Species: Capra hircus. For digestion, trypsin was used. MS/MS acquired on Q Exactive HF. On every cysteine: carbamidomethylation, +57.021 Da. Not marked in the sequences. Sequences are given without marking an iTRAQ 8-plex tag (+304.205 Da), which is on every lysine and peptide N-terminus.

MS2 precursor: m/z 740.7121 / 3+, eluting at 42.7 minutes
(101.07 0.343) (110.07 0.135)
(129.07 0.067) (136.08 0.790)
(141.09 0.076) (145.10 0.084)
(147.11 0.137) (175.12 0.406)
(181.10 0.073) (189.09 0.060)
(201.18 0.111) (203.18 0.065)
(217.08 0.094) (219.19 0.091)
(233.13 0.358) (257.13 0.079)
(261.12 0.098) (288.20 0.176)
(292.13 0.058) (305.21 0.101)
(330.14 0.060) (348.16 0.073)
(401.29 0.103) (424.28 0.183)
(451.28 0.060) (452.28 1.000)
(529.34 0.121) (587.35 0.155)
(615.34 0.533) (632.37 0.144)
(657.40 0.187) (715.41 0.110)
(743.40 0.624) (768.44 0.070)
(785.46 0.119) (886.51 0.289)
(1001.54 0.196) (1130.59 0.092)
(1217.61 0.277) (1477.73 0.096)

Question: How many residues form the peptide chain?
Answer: Peptide length = 15 residues.

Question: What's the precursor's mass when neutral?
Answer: 2219.114 Da, obtained as 3 × (m/z − 1.00728).

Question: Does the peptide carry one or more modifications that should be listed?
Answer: No.

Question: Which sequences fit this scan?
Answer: FYQPYSEDTQQQIIR
Confidence: 99%
Competing matches: none

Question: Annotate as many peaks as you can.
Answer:
175.12	y1
288.20	y2
401.29	y3
529.34	y4
657.40	y5
785.46	y6
886.51	y7
1001.54	y8
1130.59	y9
1217.61	y10
1477.73	y12
452.28	b1
615.34	b2
743.40	b3
768.44	y6-NH3
424.28	a1
587.35	a2
715.41	a3
189.09	int. SE-CO
217.08	int. SE
233.13	int. PY-CO
257.13	int. QQ
261.12	int. PY
292.13	int. YQ
330.14	int. PYS-H2O
348.16	int. PYS
101.07	imm. Q
136.08	imm. Y

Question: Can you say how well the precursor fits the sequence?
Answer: By calculation the m/z is 740.7128, which means an error of -0.9 ppm.

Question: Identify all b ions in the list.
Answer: b1, b2 and b3.

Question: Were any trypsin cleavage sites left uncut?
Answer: It has none.

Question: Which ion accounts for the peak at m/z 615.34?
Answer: Peak m/z 615.34 -> b2: the first 2 residues (FY), charge 1+.